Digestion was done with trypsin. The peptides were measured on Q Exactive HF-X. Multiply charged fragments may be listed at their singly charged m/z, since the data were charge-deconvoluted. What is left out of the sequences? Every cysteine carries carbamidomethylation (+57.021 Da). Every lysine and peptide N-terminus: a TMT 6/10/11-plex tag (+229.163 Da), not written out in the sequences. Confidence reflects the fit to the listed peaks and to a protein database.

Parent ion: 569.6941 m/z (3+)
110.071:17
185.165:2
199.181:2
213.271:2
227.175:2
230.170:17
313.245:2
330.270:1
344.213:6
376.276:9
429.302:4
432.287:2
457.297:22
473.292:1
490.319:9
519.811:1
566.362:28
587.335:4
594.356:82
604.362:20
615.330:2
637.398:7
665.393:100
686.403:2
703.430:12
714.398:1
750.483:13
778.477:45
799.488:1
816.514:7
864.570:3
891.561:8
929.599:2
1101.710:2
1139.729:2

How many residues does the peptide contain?
11 residues in total.

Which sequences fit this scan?
NLHALILVNNK (0.99)

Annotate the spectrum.
110.071 Imm-H | 199.181 int. LI-CO | 227.175 int. LI | 230.170 tag ion | 344.213 b1 | 376.276 y1 | 429.302 a2 | 457.297 b2 | 473.292 y2-NH3 | 490.319 y2 | 566.362 a3 | 587.335 y3-NH3 | 594.356 b3 | 604.362 y3 | 637.398 a4 | 665.393 b4 | 686.403 y4-NH3 | 703.430 y4 | 750.483 a5 | 778.477 b5 | 799.488 y5-NH3 | 816.514 y5 | 891.561 b6 | 929.599 y6

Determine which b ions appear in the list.
b1, b2, b3, b4, b5 and b6.

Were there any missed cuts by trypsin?
No missed cleavages.

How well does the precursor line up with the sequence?
By calculation the m/z is 569.6942, which means an error of -0.2 ppm.